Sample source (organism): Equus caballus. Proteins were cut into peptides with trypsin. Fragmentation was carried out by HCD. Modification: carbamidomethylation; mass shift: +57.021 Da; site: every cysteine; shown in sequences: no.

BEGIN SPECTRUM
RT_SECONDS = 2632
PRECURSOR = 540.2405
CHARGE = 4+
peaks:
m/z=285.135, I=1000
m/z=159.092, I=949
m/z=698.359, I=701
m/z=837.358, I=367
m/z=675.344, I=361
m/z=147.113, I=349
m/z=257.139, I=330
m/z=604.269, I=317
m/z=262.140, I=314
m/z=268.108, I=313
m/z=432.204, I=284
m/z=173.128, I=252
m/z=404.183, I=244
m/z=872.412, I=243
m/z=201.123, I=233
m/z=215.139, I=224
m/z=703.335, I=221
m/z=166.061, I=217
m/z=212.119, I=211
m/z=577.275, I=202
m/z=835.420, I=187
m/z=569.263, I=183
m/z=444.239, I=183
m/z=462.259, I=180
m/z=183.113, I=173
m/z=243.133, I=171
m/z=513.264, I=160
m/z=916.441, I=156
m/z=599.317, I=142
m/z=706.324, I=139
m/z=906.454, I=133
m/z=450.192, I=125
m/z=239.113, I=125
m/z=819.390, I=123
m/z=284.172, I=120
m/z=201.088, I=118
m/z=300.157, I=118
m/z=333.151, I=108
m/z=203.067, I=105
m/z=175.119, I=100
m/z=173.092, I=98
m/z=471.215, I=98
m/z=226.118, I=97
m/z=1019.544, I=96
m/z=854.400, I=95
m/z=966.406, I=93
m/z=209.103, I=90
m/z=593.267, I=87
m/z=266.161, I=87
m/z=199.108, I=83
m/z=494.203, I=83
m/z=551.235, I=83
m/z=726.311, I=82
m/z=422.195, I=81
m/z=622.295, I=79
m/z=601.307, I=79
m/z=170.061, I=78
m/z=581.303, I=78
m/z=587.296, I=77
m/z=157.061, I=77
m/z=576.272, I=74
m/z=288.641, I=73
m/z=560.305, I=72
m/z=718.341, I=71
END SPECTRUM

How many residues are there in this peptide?
A total of 19 residues.

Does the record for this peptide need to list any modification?
Modifications to report: none.

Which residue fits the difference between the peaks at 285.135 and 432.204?
Here the gap is 147.069, a match for phenylalanine (F) with its residue mass of 147.068.

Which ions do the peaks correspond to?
[(147.11, "y1"), (262.14, "y2"), (462.26, "y4"), (599.32, "y5"), (872.41, "y8"), (285.14, "b2"), (432.20, "b3"), (569.26, "b4"), (551.24, "b9^2"), (581.30, "y5-H2O"), (854.40, "y8-H2O"), (257.14, "a2"), (422.20, "HFH internal"), (471.22, "FHW internal"), (159.09, "Imm-W")]

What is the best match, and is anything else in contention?
  FHFHWGSSDGQGSEHTVDK (prob. 0.99)

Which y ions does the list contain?
y1, y2, y4, y5 and y8.

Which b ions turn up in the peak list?
b2, b3, b4 and b9.